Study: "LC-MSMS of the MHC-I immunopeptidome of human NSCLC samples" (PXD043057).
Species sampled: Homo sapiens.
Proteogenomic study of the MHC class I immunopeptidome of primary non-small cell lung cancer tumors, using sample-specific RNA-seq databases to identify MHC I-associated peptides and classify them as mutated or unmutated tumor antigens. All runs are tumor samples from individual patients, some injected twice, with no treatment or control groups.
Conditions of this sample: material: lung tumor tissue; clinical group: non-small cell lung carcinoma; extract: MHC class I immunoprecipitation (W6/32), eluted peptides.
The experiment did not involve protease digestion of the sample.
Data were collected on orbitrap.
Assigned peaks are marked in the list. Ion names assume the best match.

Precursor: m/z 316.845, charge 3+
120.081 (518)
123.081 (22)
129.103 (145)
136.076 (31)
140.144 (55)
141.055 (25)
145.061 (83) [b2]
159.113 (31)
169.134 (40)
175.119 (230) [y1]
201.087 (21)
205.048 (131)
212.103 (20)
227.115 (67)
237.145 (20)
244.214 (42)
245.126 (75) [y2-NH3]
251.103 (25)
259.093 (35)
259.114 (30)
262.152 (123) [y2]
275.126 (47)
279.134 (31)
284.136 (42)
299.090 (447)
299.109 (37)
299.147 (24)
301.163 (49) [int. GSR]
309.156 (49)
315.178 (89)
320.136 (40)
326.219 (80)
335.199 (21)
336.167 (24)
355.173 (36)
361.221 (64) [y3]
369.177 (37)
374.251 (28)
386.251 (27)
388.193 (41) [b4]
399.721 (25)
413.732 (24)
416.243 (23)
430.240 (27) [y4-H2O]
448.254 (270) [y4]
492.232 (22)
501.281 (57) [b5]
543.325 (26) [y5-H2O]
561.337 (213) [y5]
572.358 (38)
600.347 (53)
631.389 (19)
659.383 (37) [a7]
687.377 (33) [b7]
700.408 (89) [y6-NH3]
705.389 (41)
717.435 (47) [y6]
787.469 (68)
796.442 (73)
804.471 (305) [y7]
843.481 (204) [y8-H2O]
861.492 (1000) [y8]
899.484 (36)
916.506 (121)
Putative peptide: SGSRISVSR
Estimated confidence: 99%
Competing matches: none close
Elemental formula: C37H69N15O14
Share of listed intensity explained: 51%
Bond coverage: 8 of 8
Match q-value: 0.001
Protein: Keratin, type I cytoskeletal 18 (KRT18, P05783)
Residues: 42-50
Organism: Homo sapiens
Precursor neutral mass: 947.513 Da